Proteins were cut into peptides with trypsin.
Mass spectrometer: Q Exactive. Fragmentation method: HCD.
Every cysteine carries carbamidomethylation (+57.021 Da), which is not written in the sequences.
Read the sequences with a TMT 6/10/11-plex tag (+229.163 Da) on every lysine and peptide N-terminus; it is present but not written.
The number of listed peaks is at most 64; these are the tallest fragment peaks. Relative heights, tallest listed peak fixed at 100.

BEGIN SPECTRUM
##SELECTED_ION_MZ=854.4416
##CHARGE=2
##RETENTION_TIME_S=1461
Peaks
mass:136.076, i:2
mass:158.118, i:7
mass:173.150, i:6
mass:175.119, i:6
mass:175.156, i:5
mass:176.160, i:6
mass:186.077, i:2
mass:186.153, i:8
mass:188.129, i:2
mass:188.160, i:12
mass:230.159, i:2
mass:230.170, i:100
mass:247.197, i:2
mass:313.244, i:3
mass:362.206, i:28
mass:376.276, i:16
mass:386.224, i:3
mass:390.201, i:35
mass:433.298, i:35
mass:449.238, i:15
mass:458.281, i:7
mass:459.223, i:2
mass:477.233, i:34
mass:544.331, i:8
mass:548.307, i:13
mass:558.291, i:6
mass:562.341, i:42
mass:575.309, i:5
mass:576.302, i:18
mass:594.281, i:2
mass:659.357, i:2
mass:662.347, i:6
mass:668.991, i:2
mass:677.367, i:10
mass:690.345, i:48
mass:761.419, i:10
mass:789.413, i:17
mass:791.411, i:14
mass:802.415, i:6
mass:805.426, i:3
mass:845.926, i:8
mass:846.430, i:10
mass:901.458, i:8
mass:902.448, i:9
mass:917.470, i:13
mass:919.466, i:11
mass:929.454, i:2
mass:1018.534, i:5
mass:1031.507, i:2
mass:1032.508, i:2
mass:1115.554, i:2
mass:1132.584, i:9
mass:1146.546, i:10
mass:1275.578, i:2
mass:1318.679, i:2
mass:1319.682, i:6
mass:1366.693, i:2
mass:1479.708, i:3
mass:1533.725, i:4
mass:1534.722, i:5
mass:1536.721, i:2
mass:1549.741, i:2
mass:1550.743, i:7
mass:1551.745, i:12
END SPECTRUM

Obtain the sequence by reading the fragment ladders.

The precursor at m/z 854.4416, charge 2+, has a neutral mass of 1706.869 Da.

y series, read from the C-terminus, starting from water plus a proton (19.018):
y1 376.276: +357.258 = K(+229.16)
y2 433.298: +57.022 = G
y3 562.341: +129.043 = E
y4 677.367: +115.026 = D
y5 791.411: +114.044 = N
y6 919.466: +128.055 = Q
y7 1018.534: +99.068 = V
y8 1132.584: +114.050 = N
y(n) 1318.679: +186.095 = possibly W, or S + V (order not shown)
Mass difference, last y ion to MH+: 389.20 = C(+57.02) with the terminal +229.16

Here is the b series, read from the N-terminus and starting from a proton (1.007):
b1 390.201: +389.194 = C(+57.02) with the terminal +229.16
b2 477.233: +87.032 = S
b3 576.302: +99.069 = V
b4 690.345: +114.043 = N
b5 789.413: +99.068 = V
b6 917.470: +128.057 = Q
b7 1031.507: +114.037 = N
b8 1146.546: +115.039 = D
b9 1275.578: +129.032 = E
MH+ minus water minus the last b ion: 414.29 = possibly G + K(+229.16) (order not shown)

The peptide in the match is CSVNVQNDEGK, at 1706.866 Da by calculation.

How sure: very high
Annotation: 230.170 is tag ion, 362.206 is a1+, 376.276 is y1+, 390.201 is b1+, 433.298 is y2+, 449.238 is a2+, 459.223 is b2-H2O+, 477.233 is b2+, 544.331 is y3-H2O+, 548.307 is a3+, 558.291 is b3-H2O+, 562.341 is y3+, 576.302 is b3+, 659.357 is y4-H2O+, 662.347 is a4+, 677.367 is y4+, 690.345 is b4+, 761.419 is a5+, 789.413 is b5+, 791.411 is y5+, 845.926 is p-NH3++, 846.430 is p-NH3++ iso1, 901.458 is y6-H2O+, 902.448 is y6-NH3+, 917.470 is b6+, 919.466 is y6+, 1018.534 is y7+, 1031.507 is b7+, 1032.508 is b7+ iso1, 1115.554 is y8-NH3+, 1132.584 is y8+, 1146.546 is b8+, 1275.578 is b9+, 1318.679 is y10+